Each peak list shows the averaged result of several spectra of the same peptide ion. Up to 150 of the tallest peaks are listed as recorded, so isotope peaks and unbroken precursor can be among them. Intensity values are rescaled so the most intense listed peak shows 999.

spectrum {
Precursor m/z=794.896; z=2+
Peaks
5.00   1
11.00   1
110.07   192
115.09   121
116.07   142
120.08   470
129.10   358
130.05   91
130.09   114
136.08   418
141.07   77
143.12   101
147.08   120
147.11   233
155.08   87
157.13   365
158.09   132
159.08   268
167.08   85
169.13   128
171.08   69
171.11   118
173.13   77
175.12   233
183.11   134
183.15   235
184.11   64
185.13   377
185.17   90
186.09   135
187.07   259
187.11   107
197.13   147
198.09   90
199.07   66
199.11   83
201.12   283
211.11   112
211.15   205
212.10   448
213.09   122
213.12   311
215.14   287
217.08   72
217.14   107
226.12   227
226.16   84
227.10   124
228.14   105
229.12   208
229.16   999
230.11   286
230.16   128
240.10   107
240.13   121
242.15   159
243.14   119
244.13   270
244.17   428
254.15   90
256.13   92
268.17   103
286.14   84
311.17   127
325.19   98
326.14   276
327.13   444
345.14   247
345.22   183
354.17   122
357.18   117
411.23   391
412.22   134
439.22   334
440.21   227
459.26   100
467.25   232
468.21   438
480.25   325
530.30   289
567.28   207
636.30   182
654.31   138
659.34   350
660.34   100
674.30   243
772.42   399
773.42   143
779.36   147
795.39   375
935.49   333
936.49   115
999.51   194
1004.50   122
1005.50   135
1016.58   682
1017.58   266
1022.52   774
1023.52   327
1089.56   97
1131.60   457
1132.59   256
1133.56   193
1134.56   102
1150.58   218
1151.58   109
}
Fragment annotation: y1 = 147.11 | y2 = 244.17 | y3 = 345.22 | y4 = 459.26 | y5 = 530.30 | y6 = 659.34 | y7 = 772.42 | y8 = 935.49 | y9 = 1022.52 | y10 = 1150.58 | b2 = 211.11 | b3 = 326.14 | b4 = 439.22 | b5 = 567.28 | b6 = 654.31 | y1-H2O = 129.10 | y1-NH3 = 130.09 | y2-H2O = 226.16 | y9-H2O = 1004.50 | y9-NH3 = 1005.50 | y10-NH3 = 1133.56 | b6-H2O = 636.30 | a2 = 183.11 | a4 = 411.23 | DLQ internal = 357.18 | imm Y = 136.08 | a4 isotope = 412.22 | y6 isotope = 660.34 | y7 isotope = 773.42 | y8 isotope = 936.49 | y9 isotope = 1023.52 | y10-NH3 isotope = 1134.56 | y10 isotope = 1151.58
Peptide call: Q(pyro)VDLQSYLEANTPK (0.99)
Modified residues: cyclisation to pyroglutamate on Q1
Molecular formula: C70H109N17O25
Calculated mass: 1587.7781 Da
Explained intensity: 34%
Bond coverage: 12 of 13
Protein: Formate dehydrogenase, nitrate-inducible, major subunit (fdnG, P24183)
Protein positions: 475-488
Protein's organism: Escherichia coli

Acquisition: The sample is from Escherichia coli. Fragmentation = HCD.